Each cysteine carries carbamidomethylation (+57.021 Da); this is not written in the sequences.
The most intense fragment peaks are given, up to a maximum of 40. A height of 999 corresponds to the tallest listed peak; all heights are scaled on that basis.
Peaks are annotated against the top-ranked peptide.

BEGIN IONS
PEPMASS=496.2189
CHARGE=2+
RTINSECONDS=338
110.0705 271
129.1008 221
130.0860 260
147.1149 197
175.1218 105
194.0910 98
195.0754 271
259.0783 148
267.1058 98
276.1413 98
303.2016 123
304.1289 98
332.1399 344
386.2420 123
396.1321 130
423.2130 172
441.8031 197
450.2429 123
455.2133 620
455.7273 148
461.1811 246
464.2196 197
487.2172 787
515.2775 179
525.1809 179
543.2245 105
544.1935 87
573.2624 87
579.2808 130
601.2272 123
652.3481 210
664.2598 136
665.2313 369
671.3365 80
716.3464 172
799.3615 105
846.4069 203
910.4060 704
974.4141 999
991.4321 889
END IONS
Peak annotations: 147.1149 y1 | 303.2016 y3 | 450.2429 y4 | 579.2808 y5 | 716.3464 y6 | 129.1008 y1-H2O | 130.0860 y1-NH3 | 386.2420 y4-CH4SO | 652.3481 y6-CH4SO | 259.0783 b2-NH3 | 396.1321 b3-NH3 | 525.1809 b4-NH3 | 464.2196 parent-CH4SO++ | 487.2172 parent-H2O++ | 991.4321 parent | 110.0705 imm(H)
Top candidate: QM(ox)HEM(ox)GVK (high)
Mods: oxidation on M2 and oxidation on M5
Formula: C39H66N12O14S2
Theoretical neutral mass: 990.4263 Da
Explained intensity: 42%
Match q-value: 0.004
Observed mass: 990.423 Da

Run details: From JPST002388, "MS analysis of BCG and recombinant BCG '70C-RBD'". The sample: organism: Mycobacterium bovis BCG; medium: Sauton medium; extract: SDS-PAGE gel band, in-gel trypsin digest. The digesting enzyme was trypsin. The instrument in this experiment was TripleTOF 5600.